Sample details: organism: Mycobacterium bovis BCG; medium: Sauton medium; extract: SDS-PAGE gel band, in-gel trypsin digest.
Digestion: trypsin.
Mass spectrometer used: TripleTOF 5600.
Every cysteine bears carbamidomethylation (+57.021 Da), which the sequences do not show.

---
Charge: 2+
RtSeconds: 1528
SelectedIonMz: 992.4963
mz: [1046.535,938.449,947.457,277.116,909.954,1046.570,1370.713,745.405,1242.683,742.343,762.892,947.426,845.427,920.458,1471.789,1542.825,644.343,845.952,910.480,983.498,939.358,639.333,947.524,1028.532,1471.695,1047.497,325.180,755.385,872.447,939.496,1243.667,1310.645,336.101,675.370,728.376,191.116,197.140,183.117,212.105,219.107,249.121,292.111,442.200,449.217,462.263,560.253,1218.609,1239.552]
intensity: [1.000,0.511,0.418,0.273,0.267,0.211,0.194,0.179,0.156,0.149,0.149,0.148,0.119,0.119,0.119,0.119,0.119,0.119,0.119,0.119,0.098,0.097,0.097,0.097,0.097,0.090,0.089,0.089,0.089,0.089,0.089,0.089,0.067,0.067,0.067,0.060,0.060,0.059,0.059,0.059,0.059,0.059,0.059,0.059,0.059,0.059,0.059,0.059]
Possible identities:
* RLDAAFASDVPVQTAFEF (prob. 0.99)
PTMs: none
Calculated monoisotopic mass: 1982.9738 Da
Precursor mass error: +2.1 ppm
Share of listed intensity explained: 59%
Bond coverage: 9 of 17
Order taken from the database: R1-F6, S8-D9, P11-V12, T14-A15
Fragment assignments: y3 +FEF 442.200, y6 +QTA 742.343, y8 +PV 938.449, y12 1310.645, b7 745.405, b9 +SD 947.457, b10 +V 1046.535, b13 +PVQ 1370.713, b16^2 +TAF 845.427, b17^2 +E 909.954, y2-H2O 277.116, y8-H2O 920.458, b7-NH3 728.376, b10-H2O 1028.532, b15-H2O^2 762.892, precursor-H2O^2 983.498, internal PVQTAF 644.343